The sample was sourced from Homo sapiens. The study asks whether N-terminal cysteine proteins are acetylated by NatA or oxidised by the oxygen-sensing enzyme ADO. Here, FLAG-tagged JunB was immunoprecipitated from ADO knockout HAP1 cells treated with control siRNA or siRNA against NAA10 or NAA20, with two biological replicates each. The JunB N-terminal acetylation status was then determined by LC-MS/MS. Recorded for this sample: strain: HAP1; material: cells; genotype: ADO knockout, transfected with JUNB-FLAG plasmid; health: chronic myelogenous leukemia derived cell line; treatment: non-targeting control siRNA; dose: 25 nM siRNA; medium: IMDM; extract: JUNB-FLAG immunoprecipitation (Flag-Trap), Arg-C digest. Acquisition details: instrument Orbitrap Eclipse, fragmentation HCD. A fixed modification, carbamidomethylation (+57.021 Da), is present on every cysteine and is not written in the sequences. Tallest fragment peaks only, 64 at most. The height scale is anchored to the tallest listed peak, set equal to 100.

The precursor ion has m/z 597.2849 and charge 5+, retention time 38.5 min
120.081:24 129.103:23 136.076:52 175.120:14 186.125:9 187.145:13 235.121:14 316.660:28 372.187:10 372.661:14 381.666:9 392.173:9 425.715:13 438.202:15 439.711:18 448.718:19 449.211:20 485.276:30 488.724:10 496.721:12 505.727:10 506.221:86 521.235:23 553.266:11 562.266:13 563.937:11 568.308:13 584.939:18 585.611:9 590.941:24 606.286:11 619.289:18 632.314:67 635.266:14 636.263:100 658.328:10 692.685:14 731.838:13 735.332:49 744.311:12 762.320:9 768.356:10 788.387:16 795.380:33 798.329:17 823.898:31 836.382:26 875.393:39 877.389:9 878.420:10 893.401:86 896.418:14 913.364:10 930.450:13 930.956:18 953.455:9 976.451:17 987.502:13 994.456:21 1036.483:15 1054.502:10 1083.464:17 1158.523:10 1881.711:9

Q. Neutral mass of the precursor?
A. First m/z − 1.00728, then × 5: 2981.388 Da.

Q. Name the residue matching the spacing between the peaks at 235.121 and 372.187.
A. Gap of 137.066 observed, consistent with residue mass 137.059 for histidine (H).

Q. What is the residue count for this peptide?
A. 27 residues long.

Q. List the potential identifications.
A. {"PHHDSSTFTLNVALNHKGLDYEGGGCR": "very strong"}

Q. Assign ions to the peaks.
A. y5 at 506.221 | Imm-Y at 136.076 | y15^2 at 823.898 | Imm-F at 120.081 | internal GLDY at 449.211 | b11^2 at 619.289 | y17^2 M+1 at 930.956 | y10 at 1083.464 | y7 at 798.329 | y14^2 at 788.387 | y1 at 175.120 | b2 at 235.121 | b7-18^2 at 372.661 | y6 at 635.266 | y17^2 at 930.450 | y13^2 at 731.838 | b10^2 at 562.266 | b9-18^2 at 496.721 | b7-18 at 744.311 | y11^2 at 606.286 | b10-18^2 at 553.266 | b9^2 at 505.727 | y18^3 at 658.328 | b3 at 372.187 | y8 at 913.364 | y3 at 392.173 | b7 at 762.320 | b7^2 at 381.666

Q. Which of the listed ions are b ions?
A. b2, b3, b7, b9, b10 and b11.